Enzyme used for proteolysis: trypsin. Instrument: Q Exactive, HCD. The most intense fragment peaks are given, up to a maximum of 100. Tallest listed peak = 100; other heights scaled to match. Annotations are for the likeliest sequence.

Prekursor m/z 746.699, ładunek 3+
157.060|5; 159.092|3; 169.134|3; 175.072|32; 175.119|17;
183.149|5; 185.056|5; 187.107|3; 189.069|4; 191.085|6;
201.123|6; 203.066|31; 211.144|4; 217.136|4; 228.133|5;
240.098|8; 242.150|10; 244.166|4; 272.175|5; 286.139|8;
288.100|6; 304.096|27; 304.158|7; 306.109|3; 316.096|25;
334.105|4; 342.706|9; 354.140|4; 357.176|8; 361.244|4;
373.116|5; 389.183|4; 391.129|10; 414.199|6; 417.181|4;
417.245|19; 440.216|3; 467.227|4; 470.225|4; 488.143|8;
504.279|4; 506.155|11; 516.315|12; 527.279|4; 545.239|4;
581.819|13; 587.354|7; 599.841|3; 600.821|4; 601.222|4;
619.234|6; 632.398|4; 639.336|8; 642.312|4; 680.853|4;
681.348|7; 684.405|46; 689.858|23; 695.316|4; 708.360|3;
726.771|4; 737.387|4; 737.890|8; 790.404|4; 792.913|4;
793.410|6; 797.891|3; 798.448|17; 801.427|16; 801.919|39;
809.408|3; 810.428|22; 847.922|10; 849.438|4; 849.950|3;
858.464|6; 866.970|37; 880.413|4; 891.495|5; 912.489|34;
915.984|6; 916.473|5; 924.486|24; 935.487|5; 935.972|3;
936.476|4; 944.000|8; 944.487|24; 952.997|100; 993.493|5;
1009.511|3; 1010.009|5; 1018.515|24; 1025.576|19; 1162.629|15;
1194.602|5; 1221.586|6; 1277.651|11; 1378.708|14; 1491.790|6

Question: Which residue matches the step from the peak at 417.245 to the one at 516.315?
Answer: Measured gap 99.070 versus residue mass 99.068: a match to valine (V).

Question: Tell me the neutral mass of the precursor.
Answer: 2237.075 Da, from (m/z − 1.00728) × 3.

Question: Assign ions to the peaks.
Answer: a2 at 175.072, y1 at 175.119, b2-H2O at 185.056, int(MG) at 189.069, b2 at 203.066, int(LN) at 228.133, int(LQ) at 242.150, int(GDL) at 286.139, int(MGD) at 304.096, y2 at 304.158, a3 at 306.109, b3-H2O at 316.096, b3 at 334.105, y6^2 at 342.706, int(TDH) at 354.140, int(DLQ) at 357.176, b4-H2O at 373.116, b4 at 391.129, int(GDLQ) at 414.199, int(MGDL) at 417.181, y3 at 417.245, int(LTDH) at 467.227, b5-H2O at 488.143, y9-H2O^2 at 504.279, b5 at 506.155, y4 at 516.315, y10^2 at 581.819, y5 at 587.354, b6-H2O at 601.222, b6 at 619.234, y11^2 at 639.336, y12-H2O^2 at 680.853, y12-NH3^2 at 681.348, y6 at 684.405, y12^2 at 689.858, y19^3 at 708.360, y13-H2O^2 at 737.387, y13-NH3^2 at 737.890, y7 at 798.448, y14-H2O^2 at 801.427, y14-NH3^2 at 801.919, y14^2 at 810.428, y15-NH3^2 at 858.464, y15^2 at 866.970, y8 at 912.489, y16^2 at 924.486, y17-H2O^2 at 944.000, y17-NH3^2 at 944.487, y17^2 at 952.997, y18-H2O^2 at 1009.511, y18-NH3^2 at 1010.009, y18^2 at 1018.515, y9 at 1025.576, y10 at 1162.629, y11 at 1277.651, y12 at 1378.708, y13 at 1491.790

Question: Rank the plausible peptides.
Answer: DSMGDLQLTDHLNNPAVLER
Confidence: 0.99